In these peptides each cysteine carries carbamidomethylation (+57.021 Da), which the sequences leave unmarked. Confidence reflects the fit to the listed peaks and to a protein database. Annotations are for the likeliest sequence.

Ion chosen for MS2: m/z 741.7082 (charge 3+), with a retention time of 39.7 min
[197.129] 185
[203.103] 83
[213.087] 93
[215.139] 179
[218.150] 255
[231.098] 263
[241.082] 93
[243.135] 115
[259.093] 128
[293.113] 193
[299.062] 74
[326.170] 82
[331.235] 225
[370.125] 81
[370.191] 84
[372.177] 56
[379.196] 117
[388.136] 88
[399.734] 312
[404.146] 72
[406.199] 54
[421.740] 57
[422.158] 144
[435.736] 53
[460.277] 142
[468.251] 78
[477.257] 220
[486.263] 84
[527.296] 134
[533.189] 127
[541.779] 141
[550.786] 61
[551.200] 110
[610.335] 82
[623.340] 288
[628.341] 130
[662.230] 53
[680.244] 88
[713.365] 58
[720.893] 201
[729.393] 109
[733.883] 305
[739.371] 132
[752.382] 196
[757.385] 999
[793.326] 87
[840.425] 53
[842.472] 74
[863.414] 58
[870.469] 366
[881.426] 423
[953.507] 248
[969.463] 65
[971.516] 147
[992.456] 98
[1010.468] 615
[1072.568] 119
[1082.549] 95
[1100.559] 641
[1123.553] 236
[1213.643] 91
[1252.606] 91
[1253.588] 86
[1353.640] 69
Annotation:
* 218.150 = y2 +AK
* 331.235 = y3 +I
* 460.277 = y4 +E
* 623.340 = y5 +Y
* 752.382 = y6 +E
* 881.426 = y7 +E
* 1010.468 = y8 +E
* 1123.553 = y9 +I
* 1252.606 = y10 +E
* 1353.640 = y11 +T
* 527.296 = b4
* 628.341 = b5 +T
* 757.385 = b6 +E
* 379.196 = b6 2+
* 870.469 = b7 +I
* 435.736 = b7 2+
* 971.516 = b8 +T
* 486.263 = b8 2+
* 1100.559 = b9 +E
* 550.786 = b9 2+
* 1213.643 = b10 +I
* 863.414 = y7-H2O
* 992.456 = y8-H2O
* 610.335 = b5-H2O
* 739.371 = b6-H2O
* 370.191 = b6-H2O 2+
* 953.507 = b8-H2O
* 477.257 = b8-H2O 2+
* 1082.549 = b9-H2O
* 541.779 = b9-H2O 2+
* 729.393 = a6
* 842.472 = a7
* 1072.568 = a9
* 197.129 = int(IT-H2O)
* 203.103 = int(TE-CO)
* 213.087 = int(TE-H2O)
* 215.139 = int(IT)
* 231.098 = int(TE)
* 241.082 = int(EE-H2O)
* 243.135 = int(EI)
* 259.093 = int(EE)
* 293.113 = int(EY)
* 370.125 = int(EEE-H2O)
* 372.177 = int(EIE)
* 388.136 = int(EEE)
* 404.146 = int(EEY-H2O)
* 406.199 = int(YEI)
* 422.158 = int(EEY)
* 551.200 = int(EEEY)
Best match: QREITEITEIEEEYEIAK 98%
Mods: none; Monoisotopic mass: 2222.0954 Da; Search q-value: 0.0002; Precursor neutral mass: 2222.103 Da; Order taken from the database: Q1-I4, A17-K18

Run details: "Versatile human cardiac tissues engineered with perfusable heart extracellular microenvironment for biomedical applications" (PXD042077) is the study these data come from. The specimen is from Sus scrofa domesticus. Digest: trypsin. Peptides were fragmented with HCD and the spectra were recorded on Q Exactive HF.